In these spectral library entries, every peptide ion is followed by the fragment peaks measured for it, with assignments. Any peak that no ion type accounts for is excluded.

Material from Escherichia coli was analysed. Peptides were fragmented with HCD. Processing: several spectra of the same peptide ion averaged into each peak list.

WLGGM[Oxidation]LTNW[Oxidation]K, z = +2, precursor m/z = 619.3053
[129.102, 10] y1-H2O
[147.113, 8] y1
[159.092, 54] imm. W
[262.086, 6] internal GGM[Oxidation]
[272.176, 100] a2
[300.171, 17] b2
[331.176, 37] y2-H2O
[349.186, 5] y2
[446.202, 4] y3-NH3
[463.229, 10] y3
[564.275, 13] y4
[610.796, 5] precursor-NH3(2+)
[677.363, 8] y5
[874.441, 48] y8-CH4SO
[881.420, 7] y7
[920.424, 7] y8-H2O
[938.439, 57] y8
[987.526, 12] y9-CH4SO
[1051.524, 16] y9
Confidence in the match: 99%